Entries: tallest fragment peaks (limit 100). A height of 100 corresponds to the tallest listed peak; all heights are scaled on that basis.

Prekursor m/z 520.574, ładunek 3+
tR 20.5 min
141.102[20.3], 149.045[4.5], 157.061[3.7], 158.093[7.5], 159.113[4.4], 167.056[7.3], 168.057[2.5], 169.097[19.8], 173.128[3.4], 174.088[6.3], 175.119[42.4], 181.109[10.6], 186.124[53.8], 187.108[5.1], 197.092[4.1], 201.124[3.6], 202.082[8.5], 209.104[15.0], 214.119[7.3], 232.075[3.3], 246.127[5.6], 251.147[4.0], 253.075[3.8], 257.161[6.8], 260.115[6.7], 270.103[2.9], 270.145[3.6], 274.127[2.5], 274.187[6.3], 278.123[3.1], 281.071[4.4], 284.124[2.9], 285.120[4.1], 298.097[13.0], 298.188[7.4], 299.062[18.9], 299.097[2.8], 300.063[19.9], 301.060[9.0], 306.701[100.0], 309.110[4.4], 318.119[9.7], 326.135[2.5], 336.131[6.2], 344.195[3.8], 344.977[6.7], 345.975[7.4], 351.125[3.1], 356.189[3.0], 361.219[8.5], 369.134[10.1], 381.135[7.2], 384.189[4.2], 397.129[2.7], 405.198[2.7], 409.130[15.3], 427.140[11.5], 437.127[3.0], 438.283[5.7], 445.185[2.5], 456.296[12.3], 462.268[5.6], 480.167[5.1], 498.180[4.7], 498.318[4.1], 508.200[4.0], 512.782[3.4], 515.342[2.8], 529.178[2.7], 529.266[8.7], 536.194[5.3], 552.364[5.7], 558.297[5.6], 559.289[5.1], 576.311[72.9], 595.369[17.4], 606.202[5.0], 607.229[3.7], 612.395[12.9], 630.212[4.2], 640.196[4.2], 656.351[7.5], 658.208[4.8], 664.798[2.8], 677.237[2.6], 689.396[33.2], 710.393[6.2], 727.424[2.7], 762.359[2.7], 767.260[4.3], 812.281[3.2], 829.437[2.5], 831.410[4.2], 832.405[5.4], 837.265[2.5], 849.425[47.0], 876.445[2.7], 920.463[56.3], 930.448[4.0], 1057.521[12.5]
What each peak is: y_1-NH3 at 158.093, internal SV-CO at 159.113, internal SV-H2O at 169.097, y_1 at 175.119, internal HA-CO at 181.109, a_2 at 186.124, internal SV at 187.108, b_2-NH3 at 197.092, internal HA at 209.104, b_2 at 214.119, internal AC[Carbamidomethyl] at 232.075, y_2-NH3 at 257.161, internal C[Carbamidomethyl]H-CO at 270.103, y_2 at 274.187, internal C[Carbamidomethyl]H at 298.097, b_3-NH3 at 326.135, y_3-NH3 at 344.195, y_3 at 361.219, internal C[Carbamidomethyl]HA at 369.134, internal EC[Carbamidomethyl]H-H2O at 409.130, internal EC[Carbamidomethyl]H at 427.140, y_4 at 462.268, internal EC[Carbamidomethyl]HA at 498.180, y_10++ at 529.266, y_6-H2O at 558.297, y_6-NH3 at 559.289, y_6 at 576.311, y_12-H2O++ at 664.798, y_7 at 689.396, y_8-H2O at 831.410, y_8-NH3 at 832.405, y_8 at 849.425, y_9 at 920.463, y_10 at 1057.521
Call: NVEC[Carbamidomethyl]HAC[Carbamidomethyl]IGGTSVR
ID confidence: 99%
Formula: C61H102N22O22S2 | Calculated mass: 1558.6980 Da | Intensity explained: 53% | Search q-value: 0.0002 | Measured neutral mass: 1558.700 Da | Cleavage: one end was not made by the enzyme | Residues the ladder does not order: N1-V2, E3-C4

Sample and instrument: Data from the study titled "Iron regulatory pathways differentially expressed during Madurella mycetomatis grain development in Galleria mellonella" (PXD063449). The sample originates from Madurella mycetomatis. Sample conditions: strain: MM55; material: mycelia; treatment: iron limitation; time: 7 days; medium: iron-deplete yeast nitrogen base with glucose and glutamine, pH 6.5; extract: SDS lysate, FASP tryptic digest. Protein digestion was performed with trypsin. Instrument used: Q Exactive. Fragmentation used: HCD.